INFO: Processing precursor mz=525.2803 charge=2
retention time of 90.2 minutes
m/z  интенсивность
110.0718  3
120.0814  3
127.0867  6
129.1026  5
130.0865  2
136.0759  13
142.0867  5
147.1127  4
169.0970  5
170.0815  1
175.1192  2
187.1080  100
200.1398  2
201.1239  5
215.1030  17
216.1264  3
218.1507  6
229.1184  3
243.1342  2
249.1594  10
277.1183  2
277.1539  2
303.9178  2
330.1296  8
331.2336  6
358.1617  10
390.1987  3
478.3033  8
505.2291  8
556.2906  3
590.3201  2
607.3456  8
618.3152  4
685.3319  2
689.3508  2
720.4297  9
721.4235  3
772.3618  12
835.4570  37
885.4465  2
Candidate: DVDLEFLAK
Match confidence: 99%
Mass error: +1.9 ppm
Intensity explained: 75%
Bonds covered: 7 of 8
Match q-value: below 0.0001
Precursor neutral mass: 1048.546 Da
Order not fixed by the main ion series: D1-V2
Matched peaks: {"imm F": 120.08, "y1-H2O": 129.10, "y1-NH3": 130.09, "y1": 147.11, "a2": 187.11, "y2-H2O": 200.14, "y2-NH3": 201.12, "b2": 215.10, "y2": 218.15, "DL internal": 229.12, "LE internal": 243.13, "EF internal": 277.12, "b3": 330.13, "y3": 331.23, "DLE internal": 358.16, "y4": 478.30, "DLEF internal": 505.23, "y5-NH3": 590.32, "y5": 607.35, "y6": 720.43, "y7": 835.46}

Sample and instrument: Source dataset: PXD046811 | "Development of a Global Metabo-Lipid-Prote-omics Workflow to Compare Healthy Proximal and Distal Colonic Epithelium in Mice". This one is from Mus musculus. Sample details: genotype: wild type; health: healthy. The protease here was trypsin. MS2 spectra: HCD, acquired on Q Exactive HF-X.